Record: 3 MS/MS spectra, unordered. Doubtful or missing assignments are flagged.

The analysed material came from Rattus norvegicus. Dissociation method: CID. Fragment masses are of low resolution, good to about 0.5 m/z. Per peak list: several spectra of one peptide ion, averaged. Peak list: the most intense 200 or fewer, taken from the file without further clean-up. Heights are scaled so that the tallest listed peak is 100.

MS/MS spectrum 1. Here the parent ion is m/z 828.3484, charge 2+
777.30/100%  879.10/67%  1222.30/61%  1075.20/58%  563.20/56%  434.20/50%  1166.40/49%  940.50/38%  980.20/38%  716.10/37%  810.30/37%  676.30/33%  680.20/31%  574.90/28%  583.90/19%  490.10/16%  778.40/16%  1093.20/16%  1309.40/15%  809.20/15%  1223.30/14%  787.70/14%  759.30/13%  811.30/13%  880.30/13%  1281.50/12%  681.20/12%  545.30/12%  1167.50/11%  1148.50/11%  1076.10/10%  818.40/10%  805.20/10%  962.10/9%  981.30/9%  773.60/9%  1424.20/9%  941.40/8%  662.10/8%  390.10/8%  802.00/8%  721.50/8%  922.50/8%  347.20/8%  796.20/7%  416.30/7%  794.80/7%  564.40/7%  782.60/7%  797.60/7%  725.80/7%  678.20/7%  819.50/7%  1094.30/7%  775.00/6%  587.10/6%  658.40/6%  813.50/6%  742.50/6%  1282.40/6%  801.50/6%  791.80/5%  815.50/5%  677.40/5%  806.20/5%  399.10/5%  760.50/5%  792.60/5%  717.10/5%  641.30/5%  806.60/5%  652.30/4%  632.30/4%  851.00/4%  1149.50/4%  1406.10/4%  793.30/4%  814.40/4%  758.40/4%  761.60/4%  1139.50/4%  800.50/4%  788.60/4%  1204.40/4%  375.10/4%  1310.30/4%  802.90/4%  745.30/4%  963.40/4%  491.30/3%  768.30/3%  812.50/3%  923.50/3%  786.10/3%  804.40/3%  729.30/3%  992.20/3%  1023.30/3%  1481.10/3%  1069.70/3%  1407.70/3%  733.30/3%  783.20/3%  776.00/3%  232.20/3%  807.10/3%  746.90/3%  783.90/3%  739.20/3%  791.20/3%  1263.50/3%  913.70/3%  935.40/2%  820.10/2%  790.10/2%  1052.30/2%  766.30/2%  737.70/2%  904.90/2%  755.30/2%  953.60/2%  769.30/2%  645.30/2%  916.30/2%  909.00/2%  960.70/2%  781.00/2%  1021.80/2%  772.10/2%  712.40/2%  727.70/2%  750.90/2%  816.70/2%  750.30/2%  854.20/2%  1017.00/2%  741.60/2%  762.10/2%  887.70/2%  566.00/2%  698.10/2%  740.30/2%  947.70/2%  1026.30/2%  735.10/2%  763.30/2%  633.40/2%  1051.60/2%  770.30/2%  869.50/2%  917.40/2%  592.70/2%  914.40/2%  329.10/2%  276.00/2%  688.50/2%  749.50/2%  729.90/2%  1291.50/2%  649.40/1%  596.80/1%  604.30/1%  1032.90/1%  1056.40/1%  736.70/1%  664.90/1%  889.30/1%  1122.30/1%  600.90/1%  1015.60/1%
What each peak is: 347.20 is y(3) +DGR, 563.20 is y(5) +SE, 676.30 is y(6) +I, 777.30 is y(7) +T, 879.10 is b(7), 980.20 is b(8) +T, 1093.20 is b(9) +I, 1309.40 is b(11) +SE, 1424.20 is b(12) +D, 759.30 is y(7)-H2O, 962.10 is b(8)-H2O, 1075.20 is b(9)-H2O, 1281.50 is a(11), 677.40 is y(6) 13C, 778.40 is y(7) 13C, 981.30 is b(8) 13C, 1076.10 is b(9)-H2O 13C, 1094.30 is b(9) 13C, 1310.30 is b(11) 13C
Best match: MMC[Carbamidomethyl]EVMPTISEDGR
Confidence in the match: 75%
Close rivals: MMC[Carbamidomethyl]EVMPTIESDGR, probability 10%
These differ by one swap of neighbours.

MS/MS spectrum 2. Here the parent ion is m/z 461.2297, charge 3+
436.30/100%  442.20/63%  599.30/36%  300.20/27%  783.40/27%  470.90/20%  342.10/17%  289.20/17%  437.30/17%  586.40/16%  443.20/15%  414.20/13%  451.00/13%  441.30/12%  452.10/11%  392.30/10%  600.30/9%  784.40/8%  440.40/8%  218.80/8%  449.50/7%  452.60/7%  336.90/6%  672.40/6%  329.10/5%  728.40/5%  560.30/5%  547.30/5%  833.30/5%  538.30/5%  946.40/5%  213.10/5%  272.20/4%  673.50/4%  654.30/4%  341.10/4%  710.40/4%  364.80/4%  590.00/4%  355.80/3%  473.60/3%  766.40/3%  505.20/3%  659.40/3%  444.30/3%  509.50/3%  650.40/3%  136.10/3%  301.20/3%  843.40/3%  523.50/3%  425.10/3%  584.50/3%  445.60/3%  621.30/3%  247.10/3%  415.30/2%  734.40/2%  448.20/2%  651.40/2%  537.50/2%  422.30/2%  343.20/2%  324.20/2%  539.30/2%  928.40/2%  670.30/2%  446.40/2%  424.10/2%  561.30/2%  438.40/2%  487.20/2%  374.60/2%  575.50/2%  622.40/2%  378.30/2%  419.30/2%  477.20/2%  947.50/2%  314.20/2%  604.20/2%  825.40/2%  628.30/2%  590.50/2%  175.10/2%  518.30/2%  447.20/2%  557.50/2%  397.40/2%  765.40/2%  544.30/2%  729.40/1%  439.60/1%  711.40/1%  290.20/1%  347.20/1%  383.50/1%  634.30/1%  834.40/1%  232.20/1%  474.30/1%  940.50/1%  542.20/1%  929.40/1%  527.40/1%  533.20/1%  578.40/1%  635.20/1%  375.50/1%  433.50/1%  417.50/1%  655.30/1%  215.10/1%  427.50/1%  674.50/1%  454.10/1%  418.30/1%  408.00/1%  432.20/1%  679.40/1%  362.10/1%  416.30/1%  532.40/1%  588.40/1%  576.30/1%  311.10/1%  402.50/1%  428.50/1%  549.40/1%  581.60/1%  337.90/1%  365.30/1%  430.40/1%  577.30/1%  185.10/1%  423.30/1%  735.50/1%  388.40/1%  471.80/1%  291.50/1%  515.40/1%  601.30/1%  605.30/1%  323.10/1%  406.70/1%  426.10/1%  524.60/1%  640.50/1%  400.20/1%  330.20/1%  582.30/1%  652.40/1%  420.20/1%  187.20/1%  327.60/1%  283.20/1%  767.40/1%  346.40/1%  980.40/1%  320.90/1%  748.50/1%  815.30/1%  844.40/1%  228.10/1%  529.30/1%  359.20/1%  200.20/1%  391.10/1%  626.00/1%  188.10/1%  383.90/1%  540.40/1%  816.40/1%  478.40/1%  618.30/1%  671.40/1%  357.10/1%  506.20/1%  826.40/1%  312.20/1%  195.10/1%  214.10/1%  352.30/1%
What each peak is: 289.20 is y(2) +NR, 436.30 is y(3) +F, 599.30 is y(4) +Y, 300.20 is y(4)++, 728.40 is y(5) +E, 364.80 is y(5)++, 843.40 is y(6) +D, 422.30 is y(6)++, 470.90 is y(7)++ +P, 329.10 is b(3) +ITN, 442.20 is b(4) +I, 654.30 is b(6) +PD, 783.40 is b(7) +E, 392.30 is b(7)++, 946.40 is b(8) +Y, 547.30 is b(9)++ +F, 766.40 is b(7)-NH3, 928.40 is b(8)-H2O, 136.10 is immonium Y, 437.30 is y(3) 13C, 443.20 is b(4) 13C, 600.30 is y(4) 13C, 655.30 is b(6) 13C, 729.40 is y(5) 13C, 767.40 is b(7)-NH3 13C, 784.40 is b(7) 13C, 844.40 is y(6) 13C, 929.40 is b(8)-H2O 13C, 947.50 is b(8) 13C
Best match: ITNIPDEYFNR
Confidence in the match: 99%
Close rivals: n/a

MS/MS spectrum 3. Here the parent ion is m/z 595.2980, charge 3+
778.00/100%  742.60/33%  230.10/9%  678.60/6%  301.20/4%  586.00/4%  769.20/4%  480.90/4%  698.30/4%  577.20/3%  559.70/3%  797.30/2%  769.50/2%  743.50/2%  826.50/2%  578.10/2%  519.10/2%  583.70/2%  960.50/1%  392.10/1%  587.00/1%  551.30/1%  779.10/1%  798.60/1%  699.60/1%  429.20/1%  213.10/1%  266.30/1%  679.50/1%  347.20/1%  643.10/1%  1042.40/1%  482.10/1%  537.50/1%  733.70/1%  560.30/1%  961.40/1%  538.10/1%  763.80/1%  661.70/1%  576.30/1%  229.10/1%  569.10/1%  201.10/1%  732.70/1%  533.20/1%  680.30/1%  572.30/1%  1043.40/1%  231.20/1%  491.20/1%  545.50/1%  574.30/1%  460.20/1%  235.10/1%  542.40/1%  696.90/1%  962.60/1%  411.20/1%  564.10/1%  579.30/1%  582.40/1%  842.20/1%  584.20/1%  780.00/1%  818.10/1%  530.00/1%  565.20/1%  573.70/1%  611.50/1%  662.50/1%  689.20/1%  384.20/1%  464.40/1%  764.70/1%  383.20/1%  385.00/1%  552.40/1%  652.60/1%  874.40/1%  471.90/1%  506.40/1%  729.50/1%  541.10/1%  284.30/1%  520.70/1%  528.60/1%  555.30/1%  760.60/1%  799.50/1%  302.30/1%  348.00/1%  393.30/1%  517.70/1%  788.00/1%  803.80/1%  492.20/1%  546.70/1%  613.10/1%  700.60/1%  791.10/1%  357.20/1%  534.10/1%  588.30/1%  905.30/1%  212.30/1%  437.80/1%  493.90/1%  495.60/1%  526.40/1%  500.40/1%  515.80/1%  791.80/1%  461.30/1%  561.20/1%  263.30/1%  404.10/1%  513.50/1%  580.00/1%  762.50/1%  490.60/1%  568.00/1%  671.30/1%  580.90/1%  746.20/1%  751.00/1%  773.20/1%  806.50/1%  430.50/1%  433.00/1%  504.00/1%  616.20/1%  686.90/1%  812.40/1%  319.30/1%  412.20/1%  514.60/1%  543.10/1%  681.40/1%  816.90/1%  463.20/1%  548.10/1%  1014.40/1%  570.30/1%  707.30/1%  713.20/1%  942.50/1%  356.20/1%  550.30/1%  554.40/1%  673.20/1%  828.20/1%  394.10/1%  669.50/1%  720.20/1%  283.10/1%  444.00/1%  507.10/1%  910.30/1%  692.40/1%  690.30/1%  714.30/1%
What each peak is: 230.10 is y(2) +PN, 301.20 is y(3) +A, 678.60 is b(12)++, 742.60 is b(13)++ +Q, 778.00 is b(14)++ +A, 577.20 is b(10)-H2O++
Best match: KPVTEFATC[Carbamidomethyl]HLAQAPN
Confidence in the match: 90%
Close rivals: n/a